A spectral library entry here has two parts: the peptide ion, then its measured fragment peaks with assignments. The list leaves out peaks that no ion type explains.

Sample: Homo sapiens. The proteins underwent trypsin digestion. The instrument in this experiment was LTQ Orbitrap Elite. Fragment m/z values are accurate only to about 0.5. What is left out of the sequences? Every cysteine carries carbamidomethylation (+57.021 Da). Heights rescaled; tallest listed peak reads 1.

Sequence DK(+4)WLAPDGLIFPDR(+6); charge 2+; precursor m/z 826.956
393.15,0.064 y3
434.22,0.100 b3
540.38,0.101 y4
547.28,0.133 b4
600.40,0.076 b5-H2O
618.36,0.384 b5
619.42,0.141 b5 isotope
653.55,0.056 y5
769.76,0.214 y13++
806.59,0.051 y7-NH3
817.97,0.045 precursor-H2O++
1035.62,1.000 y9
1036.65,0.505 y9 isotope
1106.69,0.405 y10
1107.73,0.211 y10 isotope
1113.79,0.085 b10
1114.88,0.039 b10 isotope
1219.79,0.220 y11
1260.71,0.069 b11
1405.85,0.132 y12
1406.91,0.090 y12 isotope
1472.74,0.046 b13
Chance of being right: 0.99

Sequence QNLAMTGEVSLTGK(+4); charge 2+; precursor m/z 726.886
339.14,0.046 b3-NH3
410.15,0.101 b4-NH3
509.30,0.050 y5
608.36,0.060 y6
698.43,0.096 b7-H2O
718.33,1.000 precursor-H2O++
794.50,0.140 y8
795.58,0.066 y8 isotope
895.56,0.150 y9
896.53,0.103 y9 isotope
1026.53,0.109 y10
1027.58,0.070 y10 isotope
1079.50,0.064 y11-H2O
1097.54,0.095 y11
1098.54,0.056 y11 isotope
Chance of being right: 0.99